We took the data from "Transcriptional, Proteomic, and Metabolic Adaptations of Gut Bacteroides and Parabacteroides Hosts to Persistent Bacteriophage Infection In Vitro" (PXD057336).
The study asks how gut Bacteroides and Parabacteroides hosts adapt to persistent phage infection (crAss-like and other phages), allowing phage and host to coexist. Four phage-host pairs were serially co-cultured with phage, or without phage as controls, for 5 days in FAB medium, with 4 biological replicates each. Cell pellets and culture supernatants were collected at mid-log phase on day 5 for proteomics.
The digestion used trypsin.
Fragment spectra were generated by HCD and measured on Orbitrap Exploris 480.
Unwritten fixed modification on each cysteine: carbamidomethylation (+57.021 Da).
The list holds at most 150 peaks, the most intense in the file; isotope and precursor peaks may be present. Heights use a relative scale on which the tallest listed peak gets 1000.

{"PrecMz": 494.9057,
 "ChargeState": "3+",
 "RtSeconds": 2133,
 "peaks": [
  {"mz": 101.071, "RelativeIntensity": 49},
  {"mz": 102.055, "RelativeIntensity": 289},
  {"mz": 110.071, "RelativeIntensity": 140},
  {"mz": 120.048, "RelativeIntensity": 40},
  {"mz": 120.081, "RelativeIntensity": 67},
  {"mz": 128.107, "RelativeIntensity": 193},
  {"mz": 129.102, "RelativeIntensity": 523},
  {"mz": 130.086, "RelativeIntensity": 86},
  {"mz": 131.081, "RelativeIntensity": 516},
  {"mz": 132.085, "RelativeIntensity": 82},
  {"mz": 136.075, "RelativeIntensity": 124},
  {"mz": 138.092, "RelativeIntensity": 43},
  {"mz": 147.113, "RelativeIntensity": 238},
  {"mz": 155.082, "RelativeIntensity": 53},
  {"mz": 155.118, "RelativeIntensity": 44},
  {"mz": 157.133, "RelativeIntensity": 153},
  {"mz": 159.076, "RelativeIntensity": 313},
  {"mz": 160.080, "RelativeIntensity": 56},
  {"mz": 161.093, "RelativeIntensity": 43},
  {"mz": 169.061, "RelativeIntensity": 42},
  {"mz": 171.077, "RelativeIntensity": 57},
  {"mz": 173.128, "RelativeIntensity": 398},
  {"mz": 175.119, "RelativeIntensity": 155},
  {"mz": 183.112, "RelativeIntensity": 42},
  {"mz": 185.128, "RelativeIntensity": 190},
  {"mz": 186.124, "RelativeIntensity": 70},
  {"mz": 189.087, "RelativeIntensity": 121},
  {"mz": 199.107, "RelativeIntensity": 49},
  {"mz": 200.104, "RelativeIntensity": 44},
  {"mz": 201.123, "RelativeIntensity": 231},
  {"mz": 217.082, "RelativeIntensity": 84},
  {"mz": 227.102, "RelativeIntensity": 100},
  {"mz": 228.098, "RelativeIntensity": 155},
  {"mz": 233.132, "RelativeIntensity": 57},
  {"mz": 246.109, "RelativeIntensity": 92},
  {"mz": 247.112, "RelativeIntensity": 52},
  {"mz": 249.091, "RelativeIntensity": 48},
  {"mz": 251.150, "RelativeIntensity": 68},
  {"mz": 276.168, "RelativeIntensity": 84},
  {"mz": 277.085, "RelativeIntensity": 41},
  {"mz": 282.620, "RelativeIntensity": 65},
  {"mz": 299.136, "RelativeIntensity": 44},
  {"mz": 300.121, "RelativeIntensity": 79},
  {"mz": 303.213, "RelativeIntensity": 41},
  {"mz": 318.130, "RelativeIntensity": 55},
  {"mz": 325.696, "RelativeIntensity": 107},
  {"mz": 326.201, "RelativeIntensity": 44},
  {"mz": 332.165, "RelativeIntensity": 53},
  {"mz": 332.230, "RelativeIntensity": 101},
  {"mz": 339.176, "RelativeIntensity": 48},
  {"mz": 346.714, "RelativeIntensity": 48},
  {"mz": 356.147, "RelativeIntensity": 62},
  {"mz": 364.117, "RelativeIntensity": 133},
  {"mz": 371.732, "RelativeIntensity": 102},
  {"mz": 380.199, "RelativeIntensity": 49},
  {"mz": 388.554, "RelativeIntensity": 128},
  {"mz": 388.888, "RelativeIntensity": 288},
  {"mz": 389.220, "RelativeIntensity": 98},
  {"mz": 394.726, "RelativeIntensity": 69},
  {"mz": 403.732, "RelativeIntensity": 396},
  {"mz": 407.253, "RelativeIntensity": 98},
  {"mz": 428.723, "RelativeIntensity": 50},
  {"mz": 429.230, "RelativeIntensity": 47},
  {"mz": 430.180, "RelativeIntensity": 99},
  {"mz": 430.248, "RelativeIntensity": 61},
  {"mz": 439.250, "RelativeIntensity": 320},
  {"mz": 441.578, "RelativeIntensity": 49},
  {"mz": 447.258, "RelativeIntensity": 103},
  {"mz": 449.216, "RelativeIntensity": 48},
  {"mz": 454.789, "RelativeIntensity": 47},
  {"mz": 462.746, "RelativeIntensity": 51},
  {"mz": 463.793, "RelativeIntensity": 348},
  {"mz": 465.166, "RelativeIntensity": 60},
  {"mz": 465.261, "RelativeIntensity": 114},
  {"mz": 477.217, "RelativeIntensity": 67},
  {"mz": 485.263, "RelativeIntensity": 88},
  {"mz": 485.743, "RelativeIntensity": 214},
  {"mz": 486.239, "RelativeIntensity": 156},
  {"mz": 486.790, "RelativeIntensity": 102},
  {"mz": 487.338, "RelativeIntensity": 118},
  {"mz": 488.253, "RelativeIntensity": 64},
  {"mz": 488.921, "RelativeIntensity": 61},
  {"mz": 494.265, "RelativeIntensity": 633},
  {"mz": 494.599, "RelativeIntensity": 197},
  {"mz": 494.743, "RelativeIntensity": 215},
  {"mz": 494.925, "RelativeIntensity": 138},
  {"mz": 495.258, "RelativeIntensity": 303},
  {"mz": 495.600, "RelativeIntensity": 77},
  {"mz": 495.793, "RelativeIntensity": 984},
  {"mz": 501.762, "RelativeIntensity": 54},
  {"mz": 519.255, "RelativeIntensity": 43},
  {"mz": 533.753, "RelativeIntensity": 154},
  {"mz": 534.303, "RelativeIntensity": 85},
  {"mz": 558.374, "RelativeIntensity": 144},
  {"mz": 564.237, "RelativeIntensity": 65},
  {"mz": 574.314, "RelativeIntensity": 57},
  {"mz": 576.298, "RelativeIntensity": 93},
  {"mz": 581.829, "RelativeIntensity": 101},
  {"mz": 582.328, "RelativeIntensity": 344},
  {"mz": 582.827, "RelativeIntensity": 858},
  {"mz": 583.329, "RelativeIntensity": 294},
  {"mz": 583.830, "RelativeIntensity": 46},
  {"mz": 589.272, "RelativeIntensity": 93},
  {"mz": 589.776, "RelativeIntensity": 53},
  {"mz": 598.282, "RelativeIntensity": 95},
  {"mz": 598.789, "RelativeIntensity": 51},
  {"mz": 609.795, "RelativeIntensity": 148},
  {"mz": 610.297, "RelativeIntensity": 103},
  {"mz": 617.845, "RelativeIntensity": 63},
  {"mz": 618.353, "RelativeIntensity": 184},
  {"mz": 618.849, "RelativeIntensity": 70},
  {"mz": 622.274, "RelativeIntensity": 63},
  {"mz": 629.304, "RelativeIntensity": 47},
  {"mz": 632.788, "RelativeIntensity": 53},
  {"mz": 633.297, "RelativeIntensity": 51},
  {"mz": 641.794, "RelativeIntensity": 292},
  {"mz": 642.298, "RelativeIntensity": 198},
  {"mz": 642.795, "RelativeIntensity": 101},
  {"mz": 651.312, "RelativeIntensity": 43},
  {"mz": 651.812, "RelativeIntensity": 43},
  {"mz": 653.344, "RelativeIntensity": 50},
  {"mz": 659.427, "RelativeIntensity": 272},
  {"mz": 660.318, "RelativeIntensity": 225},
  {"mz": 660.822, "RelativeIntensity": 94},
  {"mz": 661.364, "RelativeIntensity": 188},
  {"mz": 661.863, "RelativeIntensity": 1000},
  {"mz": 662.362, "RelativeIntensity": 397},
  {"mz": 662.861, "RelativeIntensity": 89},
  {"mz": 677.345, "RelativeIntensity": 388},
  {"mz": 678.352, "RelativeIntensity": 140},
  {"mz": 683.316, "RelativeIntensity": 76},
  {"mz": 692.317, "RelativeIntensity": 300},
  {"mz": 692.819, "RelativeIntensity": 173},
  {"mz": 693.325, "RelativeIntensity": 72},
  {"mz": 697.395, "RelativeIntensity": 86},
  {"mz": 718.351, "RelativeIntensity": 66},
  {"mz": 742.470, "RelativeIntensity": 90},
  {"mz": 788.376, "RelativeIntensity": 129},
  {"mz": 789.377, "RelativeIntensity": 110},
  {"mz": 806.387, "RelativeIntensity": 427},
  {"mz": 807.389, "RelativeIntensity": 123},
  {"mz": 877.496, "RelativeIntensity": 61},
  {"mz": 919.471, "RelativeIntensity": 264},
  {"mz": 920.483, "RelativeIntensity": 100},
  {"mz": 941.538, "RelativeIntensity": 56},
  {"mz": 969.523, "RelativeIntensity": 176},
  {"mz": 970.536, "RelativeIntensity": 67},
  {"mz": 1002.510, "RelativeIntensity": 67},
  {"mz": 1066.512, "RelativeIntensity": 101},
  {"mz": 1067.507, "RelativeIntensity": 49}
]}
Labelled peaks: 147.113 y1, 332.230 y3, 447.258 y4, 576.298 y5, 677.345 y6, 339.176 y6++, 806.387 y7, 919.471 y8, 1066.512 y9, 533.753 y9++, 598.282 y10++, 641.794 y11++, 692.317 y12++, 201.123 b2, 564.237 b5, 129.102 y1-H2O, 130.086 y1-NH3, 660.318 y6-NH3, 788.376 y7-H2O, 1002.510 y9-CH4SO, 501.762 y9-CH4SO++, 589.272 y10-H2O++, 609.795 y11-CH4SO++, 632.788 y11-H2O++, 683.316 y12-H2O++, 183.112 b2-H2O, 173.128 a2, 300.121 int(TSE-H2O), 318.130 int(TSE), 364.117 int(SEM[+15.9949]), 465.166 int(TSEM[+15.9949]), 102.055 Imm-E, 589.776 y10-H2O++ 13C, 598.789 y10++ 13C, 610.297 y11-CH4SO++ 13C, 642.298 y11++ 13C, 642.795 y11++ 13C2, 678.352 y6 13C, 692.819 y12++ 13C, 693.325 y12++ 13C2, 789.377 y7-H2O 13C, 807.389 y7 13C, 1067.507 y9 13C
Candidate: VTSEM[+15.9949]IETEDGKK
Assignment confidence: 0.99
Calculated monoisotopic mass: 1481.6919 Da | Bonds covered: 11 of 12 | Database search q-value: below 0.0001 | Order not fixed by the main ion series: G11-K12
Apparently also in the isolation window: LAM[+15.9949]TAAIRK, charge 2, m/z 495.79; its peaks: 185.128 b2, 303.213 y2, 332.165 b3, 487.338 y4, 558.374 y5, 877.496 y8